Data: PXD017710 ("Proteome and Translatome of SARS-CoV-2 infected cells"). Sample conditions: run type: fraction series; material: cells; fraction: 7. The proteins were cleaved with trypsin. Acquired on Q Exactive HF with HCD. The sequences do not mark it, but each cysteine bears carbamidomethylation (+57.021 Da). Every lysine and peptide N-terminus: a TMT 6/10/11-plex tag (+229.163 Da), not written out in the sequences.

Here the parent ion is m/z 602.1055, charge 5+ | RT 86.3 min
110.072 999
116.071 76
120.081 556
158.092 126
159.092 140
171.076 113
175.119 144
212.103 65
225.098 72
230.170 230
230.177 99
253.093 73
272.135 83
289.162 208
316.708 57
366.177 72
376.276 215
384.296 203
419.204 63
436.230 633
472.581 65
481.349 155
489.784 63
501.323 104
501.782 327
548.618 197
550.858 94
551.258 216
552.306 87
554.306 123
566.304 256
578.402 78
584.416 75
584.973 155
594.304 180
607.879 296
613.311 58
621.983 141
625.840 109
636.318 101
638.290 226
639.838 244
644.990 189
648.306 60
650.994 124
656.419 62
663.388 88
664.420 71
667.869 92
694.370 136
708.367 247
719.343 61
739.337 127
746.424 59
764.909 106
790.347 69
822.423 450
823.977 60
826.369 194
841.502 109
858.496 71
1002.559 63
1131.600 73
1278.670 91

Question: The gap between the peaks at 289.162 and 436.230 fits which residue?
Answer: A difference of 147.068 is observed; it matches phenylalanine (F), residue mass 147.068.

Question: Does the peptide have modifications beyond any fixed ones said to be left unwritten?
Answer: None to report.

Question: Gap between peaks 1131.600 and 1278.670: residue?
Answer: A residue mass of 147.068, that of phenylalanine (F), matches the observed gap of 147.070.

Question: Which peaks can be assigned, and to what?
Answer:
* 175.12 = y1
* 289.16 = y3
* 436.23 = y4
* 551.26 = y5
* 638.29 = y6
* 739.34 = y7
* 826.37 = y8
* 316.71 = b3++
* 1002.56 = b7
* 501.78 = b7++
* 1131.60 = b8
* 566.30 = b8++
* 1278.67 = b9
* 639.84 = b9++
* 708.37 = b10++
* 472.58 = b10+++
* 764.91 = b11++
* 822.42 = b12++
* 548.62 = b12+++
* 594.30 = b13+++
* 158.09 = y1-NH3
* 272.14 = y3-NH3
* 419.20 = y4-NH3
* 225.10 = internal DH-CO
* 253.09 = internal DH
* 366.18 = internal HLD
* 110.07 = imm(H)
* 120.08 = imm(F)
* 230.17 = whole tag

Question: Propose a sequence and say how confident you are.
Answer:
#1 FVRPSADEFHLDHTSVLSTSDFGGR: 0.99

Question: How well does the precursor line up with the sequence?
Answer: Since the calculated m/z is 602.1040, the error works out to +2.6 ppm.